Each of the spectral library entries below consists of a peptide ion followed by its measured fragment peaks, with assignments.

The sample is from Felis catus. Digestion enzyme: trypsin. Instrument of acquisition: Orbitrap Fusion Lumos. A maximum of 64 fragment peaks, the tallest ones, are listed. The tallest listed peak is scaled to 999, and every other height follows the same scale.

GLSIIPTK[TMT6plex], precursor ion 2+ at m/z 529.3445
110.071 119
120.080 38
136.075 61
156.076 127
158.092 47
171.112 51 b2
173.128 54
175.118 261
186.123 36
201.123 39
230.169 659 tag ion
240.133 113 b3-H2O
258.144 138 b3
271.176 77
287.691 63
301.242 37
308.197 31
315.259 265
325.223 81
329.238 67
343.233 38 a4
343.253 346
345.196 90
353.217 218 b4-H2O
358.208 37
371.228 46 b4
376.275 190 y1
401.234 39
412.274 75
428.306 105
430.285 103
433.296 42
442.320 51
458.280 148
458.796 40
472.793 125
477.322 63 y2
489.357 39
497.299 59
501.294 59
501.324 79
507.318 49
513.322 50
520.326 69
534.741 52
543.333 60
574.374 999 y3
612.390 126
646.386 72
656.415 58
683.426 167
687.458 141 y4
697.398 32
715.407 927
715.991 40
739.451 63
752.449 64
770.458 212
803.451 65
828.491 90
883.539 50
899.526 410
902.534 127
903.534 244
Estimated probability: 99%

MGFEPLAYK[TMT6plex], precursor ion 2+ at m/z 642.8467
104.052 34 imm(M)
110.070 62
120.080 507 imm(F)
136.075 89 imm(Y)
147.112 20
161.073 18 a2
171.112 29
173.127 26
175.118 22
177.101 87 internal GF-CO
178.239 32
183.148 206 internal PL-CO
189.068 164 b2
197.127 35
201.122 27
205.096 93 internal GF
211.143 141 internal PL
227.101 27 internal EP
230.169 195 tag ion
249.122 31 internal FE-CO
261.155 25
273.089 21
277.117 100 internal FE
282.180 80 internal PLA
291.115 35
294.180 27
308.142 37 a3
334.138 66 internal GFE
336.136 279 b3
348.429 23
360.218 22
365.215 25
376.274 334 y1
382.213 19
402.148 20
410.758 104 y5++
433.295 20
437.184 27 a4
442.175 23
465.179 45 b4
475.342 28
476.886 19
539.337 553 y2
610.374 698 y3
663.384 25
669.381 26
687.384 33
723.215 21
723.458 281 y4
758.420 67
762.795 21
777.767 23
802.501 22
819.402 34
820.510 999 y5
828.534 30
884.398 21
921.479 28
931.544 55 y6-H2O
949.550 67 y6
1025.504 22
1057.625 24
1082.114 18
1084.463 22
Estimated probability: 99%

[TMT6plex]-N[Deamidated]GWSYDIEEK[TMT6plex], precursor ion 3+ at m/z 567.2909
102.054 65 imm(E)
110.071 45
120.080 61
136.075 340 imm(Y)
201.122 104 internal DI-CO
213.086 49
215.138 36 internal IE-CO
223.107 29 internal SY-CO
229.117 28 internal DI
230.169 208 tag ion
241.081 30
243.132 24 internal IE
244.157 49 y2-H2O++
248.180 56
251.102 51 internal SY
270.107 22
273.211 28
279.096 106 internal YD
280.655 22
345.196 227 b1
365.219 22 y4-H2O++
366.128 51 internal SYD
376.275 519 y1
402.216 49 b2
425.282 24
448.242 31
487.306 96 y2-H2O
489.358 24
505.317 554 y2
510.335 41
528.260 26
539.338 35
546.271 25
553.360 40
560.301 75 a3
561.359 23
562.360 41
588.296 172 b3
616.349 120 y3-H2O
633.359 45
634.359 634 y3
647.335 47 a4
654.367 25
657.317 206 b4-H2O
661.432 22
662.428 23
675.328 324 b4
704.411 26
747.442 109 y4
775.452 26
776.456 46
810.397 72 a5
833.459 41
838.391 66 b5
844.456 27 y5-H2O
862.468 107 y5
905.501 34
906.499 95
935.405 34 b6-H2O
951.405 25
952.407 81
953.416 999 b6
1066.499 51 b7
1253.987 22
Estimated probability: 99%

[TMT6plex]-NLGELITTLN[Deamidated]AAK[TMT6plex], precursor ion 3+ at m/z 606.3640
110.071 33
120.080 41
136.075 27
159.076 21 internal GE-CO
175.107 21 internal TT-CO
185.091 87 internal TT-H2O
187.071 20 internal GE
187.143 63 internal IT-CO
197.128 44 internal IT-H2O
203.102 23 internal TT
215.138 36 internal IT
229.117 20 internal LN[Deamidated]
230.169 131 tag ion
252.170 20
261.089 45
280.165 27
298.175 25
310.211 37
322.184 28
344.212 35 b1
376.275 268 y1
378.725 67
400.275 20
435.268 42
447.311 374 y2
457.296 46 b2
473.327 75
476.786 73
485.791 69
489.358 28
507.283 23
514.318 55 b3
518.305 49
518.349 364 y3
527.309 66
558.312 25
560.850 24
578.354 19
596.397 20
615.364 88 y4-H2O
616.350 58 y4-NH3
632.374 55
633.375 867 y4
636.428 21
642.357 40
643.360 732 b4
709.481 20
728.448 82 a5
746.459 154 y5
755.440 49
756.443 999 b5
841.531 33 a6
847.506 60 y6
852.502 34 b6-NH3
865.572 18
869.526 296 b6
930.541 22 y7-H2O
948.554 59 y7
952.563 119 b7-H2O
970.574 71 b7
1009.587 22
1035.599 53
1053.610 159 b8-H2O
1071.621 29 b8
Estimated probability: 99%

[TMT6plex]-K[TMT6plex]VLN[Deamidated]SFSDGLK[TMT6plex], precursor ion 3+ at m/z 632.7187
110.071 22
120.080 24 imm(F)
176.159 15
188.159 15
218.149 12
226.117 16
230.169 140 tag ion
280.220 25
294.217 47 b1++
329.753 77
343.751 80 b2++
376.275 132 y1
386.296 65
400.293 105 b3++
408.807 20
409.298 95
421.814 48
429.301 21
431.300 12
455.353 13
457.304 20
457.806 999 b4++
483.348 45
489.358 21 y2
501.323 68 b5++
528.370 14 y3-H2O
546.380 231 y3
560.857 14
561.360 17
574.856 24 b6++
587.428 37 b1
600.854 45
600.900 13
618.367 15 b7++
619.362 12
626.713 59 prec-H2O+++
641.453 13
661.407 57 y4
675.886 99 b8++
686.496 31 b2
704.397 46 b9++
747.444 13
748.438 74 y5
756.479 63
760.488 16
799.577 31 b3
824.410 15
833.992 20
834.491 23
861.005 32
869.509 187
870.010 218
895.505 41 y6
900.512 18
914.604 28 b4
964.529 22 y7-H2O
982.538 383 y7
1089.596 12
1097.564 57 y8
1140.587 13
1192.641 15 y9-H2O
1210.650 19 y9
1350.762 15 b8
1580.876 13
Estimated probability: 99%